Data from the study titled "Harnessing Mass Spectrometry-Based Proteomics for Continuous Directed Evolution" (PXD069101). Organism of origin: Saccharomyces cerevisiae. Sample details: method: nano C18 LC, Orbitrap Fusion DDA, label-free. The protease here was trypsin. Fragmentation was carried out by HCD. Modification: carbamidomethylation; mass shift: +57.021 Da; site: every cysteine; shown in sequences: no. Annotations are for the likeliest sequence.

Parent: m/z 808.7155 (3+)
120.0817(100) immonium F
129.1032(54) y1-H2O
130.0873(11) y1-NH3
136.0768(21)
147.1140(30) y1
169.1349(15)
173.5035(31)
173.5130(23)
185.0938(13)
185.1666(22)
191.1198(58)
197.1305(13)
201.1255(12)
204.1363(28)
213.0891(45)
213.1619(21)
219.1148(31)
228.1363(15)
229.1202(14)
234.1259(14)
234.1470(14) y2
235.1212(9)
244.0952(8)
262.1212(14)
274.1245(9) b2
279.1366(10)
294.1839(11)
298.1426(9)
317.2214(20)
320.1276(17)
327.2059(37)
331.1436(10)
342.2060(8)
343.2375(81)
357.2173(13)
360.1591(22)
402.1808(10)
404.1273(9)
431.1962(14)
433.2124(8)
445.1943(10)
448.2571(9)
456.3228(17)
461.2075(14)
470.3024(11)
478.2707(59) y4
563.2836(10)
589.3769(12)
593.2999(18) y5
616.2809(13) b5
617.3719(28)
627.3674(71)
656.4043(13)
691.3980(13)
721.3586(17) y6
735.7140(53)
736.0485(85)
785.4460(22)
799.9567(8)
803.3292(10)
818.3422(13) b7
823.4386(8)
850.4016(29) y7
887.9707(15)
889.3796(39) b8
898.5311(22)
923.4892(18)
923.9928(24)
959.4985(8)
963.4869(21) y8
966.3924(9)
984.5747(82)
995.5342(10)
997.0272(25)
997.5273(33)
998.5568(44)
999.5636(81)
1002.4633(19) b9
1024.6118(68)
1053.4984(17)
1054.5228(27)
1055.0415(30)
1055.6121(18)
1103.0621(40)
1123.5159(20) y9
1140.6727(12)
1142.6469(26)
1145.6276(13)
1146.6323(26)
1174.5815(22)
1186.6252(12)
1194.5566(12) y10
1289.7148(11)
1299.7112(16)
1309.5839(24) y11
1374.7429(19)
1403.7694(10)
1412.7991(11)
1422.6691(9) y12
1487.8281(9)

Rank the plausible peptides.
ICDQVSDAILDACLEQDPFSK 99%

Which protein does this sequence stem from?
S-adenosylmethionine synthase 2 (SAM2, P19358), residues 22 to 42.

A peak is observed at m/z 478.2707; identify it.
What appears at m/z 478.2707 is y4, namely the last 4 residues (PFSK), charge 1+.

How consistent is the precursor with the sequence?
The error is +10.8 ppm, given a calculated m/z of 808.7068.